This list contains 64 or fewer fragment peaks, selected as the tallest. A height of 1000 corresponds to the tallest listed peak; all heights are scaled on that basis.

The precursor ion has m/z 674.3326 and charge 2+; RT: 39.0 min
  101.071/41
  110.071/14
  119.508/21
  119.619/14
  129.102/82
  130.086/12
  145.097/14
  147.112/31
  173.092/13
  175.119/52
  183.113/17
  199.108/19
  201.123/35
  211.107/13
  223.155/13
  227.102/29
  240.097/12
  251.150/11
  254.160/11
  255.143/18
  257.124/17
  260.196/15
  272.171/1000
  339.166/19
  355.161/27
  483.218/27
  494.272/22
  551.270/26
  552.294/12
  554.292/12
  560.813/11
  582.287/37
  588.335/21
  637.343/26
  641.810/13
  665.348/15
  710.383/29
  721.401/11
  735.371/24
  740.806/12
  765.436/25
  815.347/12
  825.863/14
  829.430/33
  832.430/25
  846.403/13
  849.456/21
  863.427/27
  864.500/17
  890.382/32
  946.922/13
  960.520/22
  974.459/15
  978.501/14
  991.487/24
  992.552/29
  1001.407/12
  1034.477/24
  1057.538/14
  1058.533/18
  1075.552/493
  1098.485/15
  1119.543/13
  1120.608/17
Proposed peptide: EVQQQM[Oxidation]AEQLK
Certainty: 0.90
Modifications: oxidation on M6
Calculated mass: 1346.6500 Da
Mass error: +0.5 ppm
Share of listed intensity explained: 15%
Taxon: Bacteroides intestinalis
Measured neutral mass: 1346.651 Da
Order not fixed by the main ion series: E1-V2, A7-Q9
Peak annotations:
ion	m/z
imm(Q)	101.07
y1-18	129.10
y1-17	130.09
y1	147.11
a2	201.12
b2-18	211.11
y2	260.20
b3-18	339.17
y9-18^2	551.27
y5	588.34
y6	735.37
y7-17	846.40
y7	863.43
y8-17	974.46
y8	991.49
y9	1119.54

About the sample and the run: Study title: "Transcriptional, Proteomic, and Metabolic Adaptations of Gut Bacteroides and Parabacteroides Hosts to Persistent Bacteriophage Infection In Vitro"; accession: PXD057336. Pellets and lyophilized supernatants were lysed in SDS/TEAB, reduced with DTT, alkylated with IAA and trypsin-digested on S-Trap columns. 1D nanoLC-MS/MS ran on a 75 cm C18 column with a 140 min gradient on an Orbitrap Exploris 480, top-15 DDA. Digested with trypsin. Precursors were fragmented using HCD; instrument: Orbitrap Exploris 480.